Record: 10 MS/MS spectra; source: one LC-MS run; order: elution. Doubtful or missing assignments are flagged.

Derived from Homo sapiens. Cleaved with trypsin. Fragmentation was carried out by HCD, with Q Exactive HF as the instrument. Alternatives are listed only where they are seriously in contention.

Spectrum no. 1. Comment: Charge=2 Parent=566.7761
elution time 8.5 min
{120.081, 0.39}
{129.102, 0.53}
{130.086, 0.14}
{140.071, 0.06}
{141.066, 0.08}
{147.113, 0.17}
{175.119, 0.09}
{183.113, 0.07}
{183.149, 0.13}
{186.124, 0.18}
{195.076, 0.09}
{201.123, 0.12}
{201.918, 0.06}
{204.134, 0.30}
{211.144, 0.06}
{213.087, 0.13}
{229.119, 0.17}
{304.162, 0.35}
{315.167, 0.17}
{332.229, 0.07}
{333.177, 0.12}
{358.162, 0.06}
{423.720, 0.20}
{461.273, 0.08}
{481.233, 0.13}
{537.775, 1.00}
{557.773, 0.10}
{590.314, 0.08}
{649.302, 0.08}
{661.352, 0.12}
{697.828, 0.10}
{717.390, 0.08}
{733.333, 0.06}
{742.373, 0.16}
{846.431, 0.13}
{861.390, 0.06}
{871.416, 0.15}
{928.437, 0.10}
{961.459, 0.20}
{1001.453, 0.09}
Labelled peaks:
175.119 → y1
304.162 → y2
Match: KDREDSPER as its M+1 isotope (0.35)

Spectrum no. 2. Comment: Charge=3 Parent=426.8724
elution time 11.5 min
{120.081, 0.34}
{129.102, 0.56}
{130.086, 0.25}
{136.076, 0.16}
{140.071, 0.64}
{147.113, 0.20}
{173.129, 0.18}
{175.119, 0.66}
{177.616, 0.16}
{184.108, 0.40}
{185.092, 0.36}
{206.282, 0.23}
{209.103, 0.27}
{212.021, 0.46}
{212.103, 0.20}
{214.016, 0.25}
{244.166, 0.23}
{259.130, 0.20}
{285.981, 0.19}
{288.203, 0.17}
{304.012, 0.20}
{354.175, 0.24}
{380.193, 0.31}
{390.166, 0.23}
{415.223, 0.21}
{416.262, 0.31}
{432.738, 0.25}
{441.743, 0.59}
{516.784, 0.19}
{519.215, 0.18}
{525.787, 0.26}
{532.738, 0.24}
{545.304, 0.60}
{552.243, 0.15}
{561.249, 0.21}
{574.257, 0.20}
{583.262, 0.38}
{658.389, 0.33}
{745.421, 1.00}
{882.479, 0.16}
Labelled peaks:
147.113 → y1
244.166 → y2
532.738 → y9^2
583.262 → y10^2
129.102 → y1-18
130.086 → y1-17
574.257 → y10-18^2
Match: LTNIPSDQQPK and a calcium ion in place of two protons (+37.947 Da), position not fixed by the fragments (0.40)

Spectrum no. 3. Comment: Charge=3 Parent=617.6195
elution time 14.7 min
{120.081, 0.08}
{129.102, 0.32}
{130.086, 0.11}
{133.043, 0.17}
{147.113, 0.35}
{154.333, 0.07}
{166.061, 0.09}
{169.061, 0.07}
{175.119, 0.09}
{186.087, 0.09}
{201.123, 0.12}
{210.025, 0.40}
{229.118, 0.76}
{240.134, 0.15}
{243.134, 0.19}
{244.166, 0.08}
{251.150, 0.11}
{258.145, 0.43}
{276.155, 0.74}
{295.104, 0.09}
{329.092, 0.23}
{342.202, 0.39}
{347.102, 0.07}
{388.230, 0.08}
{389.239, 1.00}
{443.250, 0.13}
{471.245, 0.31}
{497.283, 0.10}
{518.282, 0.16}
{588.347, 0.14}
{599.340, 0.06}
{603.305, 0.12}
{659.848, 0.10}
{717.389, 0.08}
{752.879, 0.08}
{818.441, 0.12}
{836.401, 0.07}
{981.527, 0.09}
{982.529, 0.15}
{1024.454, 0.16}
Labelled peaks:
147.113 → y1
497.283 → y4
836.401 → y7
603.305 → y11^2
659.848 → y12^2
752.879 → y14^2
347.102 → b3
129.102 → y1-18
130.086 → y1-17
169.061 → b2-18
329.092 → b3-18
133.043 → imm. C(cam)
Match: EGC(+57.02)GELANALSHN(+0.98)HNVK (0.75) / EGC(+57.02)GELANALSHNHN(+0.98)VK (0.05)

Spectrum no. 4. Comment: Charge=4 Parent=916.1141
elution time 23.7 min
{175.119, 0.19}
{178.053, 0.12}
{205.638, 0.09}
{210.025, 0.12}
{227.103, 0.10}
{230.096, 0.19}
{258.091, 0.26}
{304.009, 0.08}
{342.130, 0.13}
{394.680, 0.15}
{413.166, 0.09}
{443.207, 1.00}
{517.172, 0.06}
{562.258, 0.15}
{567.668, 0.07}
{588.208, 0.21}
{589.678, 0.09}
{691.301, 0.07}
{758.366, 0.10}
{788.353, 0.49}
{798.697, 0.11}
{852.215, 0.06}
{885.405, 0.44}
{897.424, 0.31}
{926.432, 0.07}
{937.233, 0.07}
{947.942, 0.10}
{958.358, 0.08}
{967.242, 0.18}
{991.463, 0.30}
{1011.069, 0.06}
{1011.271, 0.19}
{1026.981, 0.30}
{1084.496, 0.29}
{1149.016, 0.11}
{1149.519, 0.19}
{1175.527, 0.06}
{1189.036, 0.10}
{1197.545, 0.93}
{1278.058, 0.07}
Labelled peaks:
175.119 → y1
562.258 → y5
691.301 → y6
788.353 → y7
394.680 → y7^2
885.405 → y8
443.207 → y8^2
897.424 → y17^2
947.942 → y18^2
991.463 → y19^2
1026.981 → y20^2
1084.496 → y21^2
1149.016 → y22^2
1197.545 → y23^2
798.697 → y23^3
1011.271 → b10
1189.036 → y23-17^2
227.103 → int. PE
230.096 → int. PC(+57.02)-28
258.091 → int. PC(+57.02)
342.130 → int. PED
413.166 → int. PEDA
1149.519 → y22^2 13C
Match: APGSC(+57.02)DPGTDPC(+57.02)PEDASTPRPPEASSSPPEGSQDR and an iron(III) ion in place of three protons (+52.911 Da), position not fixed by the fragments (0.40)

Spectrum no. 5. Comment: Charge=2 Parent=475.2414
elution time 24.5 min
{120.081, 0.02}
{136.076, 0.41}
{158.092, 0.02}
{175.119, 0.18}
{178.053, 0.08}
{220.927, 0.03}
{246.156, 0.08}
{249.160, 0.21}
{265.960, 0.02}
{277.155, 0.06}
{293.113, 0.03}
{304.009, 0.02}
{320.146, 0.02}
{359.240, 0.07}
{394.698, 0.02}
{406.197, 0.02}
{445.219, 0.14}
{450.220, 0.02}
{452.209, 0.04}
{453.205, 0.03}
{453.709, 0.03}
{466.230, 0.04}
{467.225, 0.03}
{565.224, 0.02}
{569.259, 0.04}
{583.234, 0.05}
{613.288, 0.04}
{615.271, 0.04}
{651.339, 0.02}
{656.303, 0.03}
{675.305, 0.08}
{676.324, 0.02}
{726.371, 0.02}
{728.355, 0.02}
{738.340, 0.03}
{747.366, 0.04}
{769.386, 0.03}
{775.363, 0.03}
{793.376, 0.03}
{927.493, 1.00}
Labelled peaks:
175.119 → y1
246.156 → y2
359.240 → y3
277.155 → b2
775.363 → b6
158.092 → y1-17
656.303 → y5-17
769.386 → y6-17
249.160 → a2
747.366 → a6
136.076 → imm. Y
Match: YLYEIAR with a sodium ion in place of a proton (+21.982 Da) (unlocalised) (0.90)

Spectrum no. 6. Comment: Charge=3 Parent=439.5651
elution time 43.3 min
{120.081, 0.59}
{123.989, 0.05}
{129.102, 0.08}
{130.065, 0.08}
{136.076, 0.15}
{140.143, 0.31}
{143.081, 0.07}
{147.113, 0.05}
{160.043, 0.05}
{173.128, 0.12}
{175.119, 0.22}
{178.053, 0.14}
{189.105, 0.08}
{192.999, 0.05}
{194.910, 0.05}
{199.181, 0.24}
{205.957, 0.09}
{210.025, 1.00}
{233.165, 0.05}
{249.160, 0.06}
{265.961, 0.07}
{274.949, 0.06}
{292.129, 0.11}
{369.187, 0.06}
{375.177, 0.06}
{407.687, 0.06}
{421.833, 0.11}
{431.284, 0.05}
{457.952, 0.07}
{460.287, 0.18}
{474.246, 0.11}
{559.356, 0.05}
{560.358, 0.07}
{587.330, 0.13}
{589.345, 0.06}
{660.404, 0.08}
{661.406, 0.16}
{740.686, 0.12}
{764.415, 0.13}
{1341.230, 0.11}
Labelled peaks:
407.687 → y6^2
199.181 → a2
120.081 → imm. F
136.076 → imm. Y
Match: LILYHWTHSF (0.55)

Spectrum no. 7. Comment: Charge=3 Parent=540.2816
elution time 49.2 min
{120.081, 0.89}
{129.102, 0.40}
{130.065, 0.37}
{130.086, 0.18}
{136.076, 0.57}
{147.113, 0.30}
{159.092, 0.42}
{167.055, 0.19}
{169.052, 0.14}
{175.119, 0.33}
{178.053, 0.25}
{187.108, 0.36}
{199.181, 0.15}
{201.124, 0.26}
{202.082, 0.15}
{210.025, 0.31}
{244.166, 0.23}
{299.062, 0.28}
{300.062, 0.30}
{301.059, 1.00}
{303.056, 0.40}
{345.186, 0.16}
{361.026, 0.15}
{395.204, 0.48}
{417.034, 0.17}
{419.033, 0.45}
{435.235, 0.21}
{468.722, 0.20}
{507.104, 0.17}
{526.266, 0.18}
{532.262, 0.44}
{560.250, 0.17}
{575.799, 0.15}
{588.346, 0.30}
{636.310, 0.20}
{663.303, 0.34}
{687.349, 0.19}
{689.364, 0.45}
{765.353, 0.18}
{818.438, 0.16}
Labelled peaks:
147.113 → y1
689.364 → y6
345.186 → y6^2
202.082 → b3
560.250 → b6
129.102 → y1-18
130.086 → y1-17
Match: SGGMQVVSLAPTCLQK (0.80)

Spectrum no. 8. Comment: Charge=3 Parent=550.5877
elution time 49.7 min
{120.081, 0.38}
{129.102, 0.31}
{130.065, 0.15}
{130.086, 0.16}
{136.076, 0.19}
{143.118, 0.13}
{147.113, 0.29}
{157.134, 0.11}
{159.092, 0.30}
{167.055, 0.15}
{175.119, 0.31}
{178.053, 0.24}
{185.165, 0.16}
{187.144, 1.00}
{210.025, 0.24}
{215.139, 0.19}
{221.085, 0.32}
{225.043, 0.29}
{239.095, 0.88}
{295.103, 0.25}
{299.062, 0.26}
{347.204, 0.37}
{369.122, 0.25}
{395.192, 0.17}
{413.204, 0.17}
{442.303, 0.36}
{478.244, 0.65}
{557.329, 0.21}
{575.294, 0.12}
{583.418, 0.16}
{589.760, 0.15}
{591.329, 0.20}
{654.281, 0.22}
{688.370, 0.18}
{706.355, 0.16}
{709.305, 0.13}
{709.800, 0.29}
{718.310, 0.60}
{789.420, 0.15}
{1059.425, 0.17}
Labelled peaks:
175.119 → y1
347.204 → y3
478.244 → y4
591.329 → y5
706.355 → y6
654.281 → y11^2
718.310 → y12^2
215.139 → b2
1059.425 → b9
709.305 → y12-18^2
709.800 → y12-17^2
187.144 → a2
120.081 → imm. F
Match: TLQESSFEDIMATR and a sodium ion in place of a proton (+21.982 Da), position not fixed by the fragments (0.90)

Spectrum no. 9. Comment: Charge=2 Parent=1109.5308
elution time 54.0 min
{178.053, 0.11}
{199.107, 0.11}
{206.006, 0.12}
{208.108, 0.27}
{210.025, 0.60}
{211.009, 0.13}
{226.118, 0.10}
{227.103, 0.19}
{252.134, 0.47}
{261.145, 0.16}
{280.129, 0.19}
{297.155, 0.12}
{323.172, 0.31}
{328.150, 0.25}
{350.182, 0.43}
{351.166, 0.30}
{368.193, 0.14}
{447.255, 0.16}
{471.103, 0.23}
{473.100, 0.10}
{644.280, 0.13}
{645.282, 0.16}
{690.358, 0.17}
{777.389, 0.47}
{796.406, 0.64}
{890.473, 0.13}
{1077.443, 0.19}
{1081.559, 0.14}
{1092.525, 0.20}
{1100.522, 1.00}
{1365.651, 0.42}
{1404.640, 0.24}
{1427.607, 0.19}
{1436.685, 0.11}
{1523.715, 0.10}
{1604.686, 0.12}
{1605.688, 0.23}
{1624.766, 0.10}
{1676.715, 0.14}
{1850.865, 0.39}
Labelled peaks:
261.145 → y2
1365.651 → y13
1436.685 → y14
1523.715 → y15
1624.766 → y16
1850.865 → y18
226.118 → b2
297.155 → b3
368.193 → b4
208.108 → b2-18
280.129 → b3-17
350.182 → b4-18
351.166 → b4-17
1427.607 → b15-17
1100.522 → precursor-18^2
199.107 → int. PT
227.103 → int. PE
328.150 → int. PET
Match: QPAAPETSAPVNSGDPTTTILE + a sodium ion in place of a proton (+21.982 Da) (site open) (0.40)

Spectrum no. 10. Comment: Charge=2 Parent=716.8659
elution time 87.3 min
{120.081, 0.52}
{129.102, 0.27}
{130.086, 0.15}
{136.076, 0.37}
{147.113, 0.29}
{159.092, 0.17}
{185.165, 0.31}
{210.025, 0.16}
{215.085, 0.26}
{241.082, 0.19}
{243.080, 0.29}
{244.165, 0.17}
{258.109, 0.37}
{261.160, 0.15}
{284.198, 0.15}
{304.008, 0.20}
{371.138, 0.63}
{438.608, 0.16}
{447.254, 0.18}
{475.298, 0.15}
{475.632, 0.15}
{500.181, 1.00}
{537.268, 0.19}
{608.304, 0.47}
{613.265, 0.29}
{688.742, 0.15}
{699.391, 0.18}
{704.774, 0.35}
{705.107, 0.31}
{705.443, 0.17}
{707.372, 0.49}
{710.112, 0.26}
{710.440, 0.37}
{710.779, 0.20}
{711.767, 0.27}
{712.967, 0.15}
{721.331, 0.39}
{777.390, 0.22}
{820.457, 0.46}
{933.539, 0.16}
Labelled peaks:
147.113 → y1
537.268 → y4
608.304 → y5
707.372 → y6
820.457 → y7
933.539 → y8
243.080 → b2
371.138 → b3
500.181 → b4
613.265 → b5
129.102 → y1-18
130.086 → y1-17
215.085 → a2
258.109 → int. QE
284.198 → int. LVA
120.081 → imm. F
Match: C(+39.99)VQELLVANFEK (0.75)